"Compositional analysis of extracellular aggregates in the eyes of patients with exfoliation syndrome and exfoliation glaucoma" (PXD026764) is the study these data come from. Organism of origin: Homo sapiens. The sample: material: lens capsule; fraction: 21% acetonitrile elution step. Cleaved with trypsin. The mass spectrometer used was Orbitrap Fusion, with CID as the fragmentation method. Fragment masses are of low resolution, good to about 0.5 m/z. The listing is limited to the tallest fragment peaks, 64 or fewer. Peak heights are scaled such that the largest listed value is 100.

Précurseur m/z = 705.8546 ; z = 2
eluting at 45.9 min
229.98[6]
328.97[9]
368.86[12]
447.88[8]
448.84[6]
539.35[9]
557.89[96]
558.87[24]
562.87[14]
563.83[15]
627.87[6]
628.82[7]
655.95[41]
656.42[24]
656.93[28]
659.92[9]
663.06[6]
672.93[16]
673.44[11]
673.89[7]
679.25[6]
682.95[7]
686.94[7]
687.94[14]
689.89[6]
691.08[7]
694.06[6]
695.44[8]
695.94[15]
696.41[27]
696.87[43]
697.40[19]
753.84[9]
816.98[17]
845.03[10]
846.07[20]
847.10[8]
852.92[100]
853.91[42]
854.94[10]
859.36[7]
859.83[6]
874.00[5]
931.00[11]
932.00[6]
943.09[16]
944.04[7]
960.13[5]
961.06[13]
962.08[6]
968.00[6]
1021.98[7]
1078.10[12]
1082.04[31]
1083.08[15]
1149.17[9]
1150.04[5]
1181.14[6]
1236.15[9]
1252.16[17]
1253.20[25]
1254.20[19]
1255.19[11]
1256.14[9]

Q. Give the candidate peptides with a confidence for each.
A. (+229.16)-VNDVC(+57.02)NFASR
Probability: 0.99

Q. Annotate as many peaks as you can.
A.
| m/z | ion |
|---|---|
| 328.97 | b1 |
| 557.89 | b3 |
| 558.87 | b3+i |
| 696.87 | precursor-H2O(2+) |
| 753.84 | y6 |
| 816.98 | b5 |
| 852.92 | y7 |
| 853.91 | y7+i |
| 931.00 | b6 |
| 932.00 | b6+i |
| 968.00 | y8 |
| 1078.10 | b7 |
| 1082.04 | y9 |
| 1083.08 | y9+i |
| 1149.17 | b8 |
| 1150.04 | b8+i |
| 1236.15 | b9 |